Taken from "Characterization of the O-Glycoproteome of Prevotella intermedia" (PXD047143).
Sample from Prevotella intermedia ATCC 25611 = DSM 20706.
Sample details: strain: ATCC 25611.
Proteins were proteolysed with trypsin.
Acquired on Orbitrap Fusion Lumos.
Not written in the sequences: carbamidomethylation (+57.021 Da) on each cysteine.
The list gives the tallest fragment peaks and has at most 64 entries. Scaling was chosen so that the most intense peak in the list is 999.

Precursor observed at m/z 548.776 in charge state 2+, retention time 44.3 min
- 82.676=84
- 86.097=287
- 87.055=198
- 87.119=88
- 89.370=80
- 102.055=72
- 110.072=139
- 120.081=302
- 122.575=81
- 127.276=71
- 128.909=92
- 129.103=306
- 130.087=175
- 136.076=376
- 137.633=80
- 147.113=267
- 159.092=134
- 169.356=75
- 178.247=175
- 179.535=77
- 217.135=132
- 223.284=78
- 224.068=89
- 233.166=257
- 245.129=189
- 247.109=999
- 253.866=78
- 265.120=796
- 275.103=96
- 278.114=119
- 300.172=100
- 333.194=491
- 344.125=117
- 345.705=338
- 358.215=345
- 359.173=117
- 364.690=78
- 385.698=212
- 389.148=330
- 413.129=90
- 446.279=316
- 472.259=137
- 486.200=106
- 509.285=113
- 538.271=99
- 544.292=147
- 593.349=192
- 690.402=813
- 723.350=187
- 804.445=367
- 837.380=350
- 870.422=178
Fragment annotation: y1 +K = 147.113; y2 +W = 333.194; y3 +L = 446.279; y4 +F = 593.349; y5 +P = 690.402; y5++ = 345.705; y6 +N = 804.445; y1-H2O = 129.103; y1-NH3 = 130.087; b2-H2O = 275.103; b3-H2O = 389.148; b4-H2O = 486.200; a1 = 102.055; a2 = 265.120; internal-PF-CO = 217.135; internal-PF = 245.129; internal-YN = 278.114; internal-LW = 300.172; internal-PFL = 358.215; internal-NPF = 359.173; internal-NPFL = 472.259; internal-PFLW = 544.292; immonium L/I = 86.097; immonium N = 87.055; immonium F = 120.081; immonium Y = 136.076; immonium W = 159.092
Interpretation: EYNPFLWK
How sure: confident, 99%
Mods: none
Chemical formula: C55H73N11O13
Bond coverage: 6 of 7
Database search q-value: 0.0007